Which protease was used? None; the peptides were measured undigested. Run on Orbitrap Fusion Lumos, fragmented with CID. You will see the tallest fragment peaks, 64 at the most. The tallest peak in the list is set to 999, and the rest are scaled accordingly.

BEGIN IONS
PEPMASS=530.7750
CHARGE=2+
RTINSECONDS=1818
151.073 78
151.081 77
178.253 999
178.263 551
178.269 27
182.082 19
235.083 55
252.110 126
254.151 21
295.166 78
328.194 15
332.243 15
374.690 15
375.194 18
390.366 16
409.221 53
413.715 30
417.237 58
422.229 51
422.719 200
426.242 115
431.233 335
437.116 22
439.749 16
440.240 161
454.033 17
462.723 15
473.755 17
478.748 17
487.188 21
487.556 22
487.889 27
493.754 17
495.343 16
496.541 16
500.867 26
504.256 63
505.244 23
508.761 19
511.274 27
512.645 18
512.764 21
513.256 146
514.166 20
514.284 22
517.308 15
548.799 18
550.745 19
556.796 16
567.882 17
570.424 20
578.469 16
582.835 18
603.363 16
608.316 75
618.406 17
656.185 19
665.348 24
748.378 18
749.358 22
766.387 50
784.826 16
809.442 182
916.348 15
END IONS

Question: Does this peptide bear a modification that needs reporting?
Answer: Nope.

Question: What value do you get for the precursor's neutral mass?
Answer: First m/z − 1.00728, then × 2: 1059.535 Da.

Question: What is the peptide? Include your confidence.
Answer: {"NHKDIGTLY": "99%"}

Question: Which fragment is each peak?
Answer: 182.082 -> y1 | 235.083 -> b2-NH3 | 252.110 -> b2 | 295.166 -> y2 | 374.690 -> b7-H2O++ | 431.233 -> b8-H2O++ | 440.240 -> b8++ | 473.755 -> y8++ | 608.316 -> b5 | 748.378 -> b7-H2O | 749.358 -> b7-NH3 | 766.387 -> b7 | 809.442 -> y7

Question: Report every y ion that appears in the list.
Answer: y1, y2, y7 and y8.

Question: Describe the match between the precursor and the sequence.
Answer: The theoretical m/z is 530.7747, which gives an error of +0.5 ppm.

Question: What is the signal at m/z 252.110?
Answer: Identity of m/z 252.110: b2 - the first 2 residues (NH), charge 1+.